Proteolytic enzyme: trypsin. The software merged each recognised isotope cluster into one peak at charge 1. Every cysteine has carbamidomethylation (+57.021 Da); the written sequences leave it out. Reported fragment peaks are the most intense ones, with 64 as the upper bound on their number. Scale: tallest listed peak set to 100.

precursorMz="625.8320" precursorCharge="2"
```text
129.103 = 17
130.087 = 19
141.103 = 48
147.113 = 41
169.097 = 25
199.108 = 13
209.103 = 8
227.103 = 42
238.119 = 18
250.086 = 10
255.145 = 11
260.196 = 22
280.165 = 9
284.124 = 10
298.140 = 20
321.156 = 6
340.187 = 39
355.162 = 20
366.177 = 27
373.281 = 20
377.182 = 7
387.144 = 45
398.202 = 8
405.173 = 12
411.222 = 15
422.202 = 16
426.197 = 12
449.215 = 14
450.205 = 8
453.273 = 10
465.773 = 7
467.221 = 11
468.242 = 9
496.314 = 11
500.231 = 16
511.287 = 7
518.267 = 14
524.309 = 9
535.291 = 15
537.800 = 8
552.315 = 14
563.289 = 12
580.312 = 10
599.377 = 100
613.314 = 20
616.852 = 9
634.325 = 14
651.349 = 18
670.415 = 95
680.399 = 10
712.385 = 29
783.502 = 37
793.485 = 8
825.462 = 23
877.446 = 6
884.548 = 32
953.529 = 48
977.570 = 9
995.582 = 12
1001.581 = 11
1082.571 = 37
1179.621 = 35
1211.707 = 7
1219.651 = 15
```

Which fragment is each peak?
y2 +AC	250.086
y3 +H	387.144
y4 +L	500.231
y5 +L	613.314
y6 +V	712.385
y7 +I	825.462
y9 +GA	953.529
y10 +E	1082.571
y11 +P	1179.621
b2 +AP	169.097
b3 +E	298.140
b4 +G	355.162
b5 +A	426.197
b10	1001.581
a2	141.103
a5	398.202
int. PEG	284.124

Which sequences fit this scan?
APEGAIVLLHAC - very high, 99%